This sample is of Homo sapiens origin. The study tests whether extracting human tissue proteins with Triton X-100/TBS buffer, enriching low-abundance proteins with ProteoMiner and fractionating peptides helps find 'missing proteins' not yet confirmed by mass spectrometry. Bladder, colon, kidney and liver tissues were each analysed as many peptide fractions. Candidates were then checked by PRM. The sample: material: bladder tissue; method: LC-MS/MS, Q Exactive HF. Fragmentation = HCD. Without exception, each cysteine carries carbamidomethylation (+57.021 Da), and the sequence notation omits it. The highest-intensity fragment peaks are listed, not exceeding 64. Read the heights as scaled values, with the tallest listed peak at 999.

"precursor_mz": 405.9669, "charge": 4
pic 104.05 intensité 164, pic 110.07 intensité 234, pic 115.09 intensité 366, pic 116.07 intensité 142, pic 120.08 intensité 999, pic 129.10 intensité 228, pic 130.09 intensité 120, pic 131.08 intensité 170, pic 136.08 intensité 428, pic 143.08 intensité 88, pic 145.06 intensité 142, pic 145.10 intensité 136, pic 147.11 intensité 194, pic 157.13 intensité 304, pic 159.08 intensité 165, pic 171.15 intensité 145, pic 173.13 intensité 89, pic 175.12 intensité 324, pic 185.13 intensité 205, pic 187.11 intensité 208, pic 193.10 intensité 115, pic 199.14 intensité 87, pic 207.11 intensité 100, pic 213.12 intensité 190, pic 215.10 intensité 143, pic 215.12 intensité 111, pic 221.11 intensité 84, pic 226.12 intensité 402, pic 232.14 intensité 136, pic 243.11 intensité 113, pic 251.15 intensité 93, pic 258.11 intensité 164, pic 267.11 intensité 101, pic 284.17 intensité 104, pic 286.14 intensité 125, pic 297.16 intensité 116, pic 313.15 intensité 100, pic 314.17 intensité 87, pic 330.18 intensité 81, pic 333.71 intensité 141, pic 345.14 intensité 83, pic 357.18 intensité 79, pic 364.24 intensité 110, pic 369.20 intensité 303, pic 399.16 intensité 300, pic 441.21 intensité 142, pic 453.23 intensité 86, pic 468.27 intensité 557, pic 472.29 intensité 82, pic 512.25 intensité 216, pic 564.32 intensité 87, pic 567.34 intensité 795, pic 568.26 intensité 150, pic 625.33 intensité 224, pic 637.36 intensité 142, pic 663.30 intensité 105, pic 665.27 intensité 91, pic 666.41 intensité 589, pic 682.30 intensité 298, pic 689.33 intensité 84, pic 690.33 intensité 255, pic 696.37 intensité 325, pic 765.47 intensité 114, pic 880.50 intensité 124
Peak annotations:
110.07 imm(H)
145.06 b2
175.12 y1
226.12 internal GAP
232.14 y2
258.11 internal AAD
284.17 y5^2
286.14 internal ADV
297.16 internal APQ
313.15 b4
314.17 internal DVV
333.71 y6^2
345.14 internal SAAD
357.18 internal AADV
369.20 y3
441.21 b5
468.27 y4
512.25 b6
567.34 y5
666.41 y6
765.47 y7
880.50 y8
Ranked matches:
#1 SGAPQASAADVVVVHGR [0.99]
Elemental formula: C68H113N23O23
Theoretical neutral mass: 1619.8380 Da
Precursor mass error: +0.3 ppm
Bonds covered: 12 of 16
Protein match: 3-ketoacyl-CoA thiolase, peroxisomal (ACAA1, P09110)
Location: 28-44
Species: Homo sapiens
Measured neutral mass: 1619.838 Da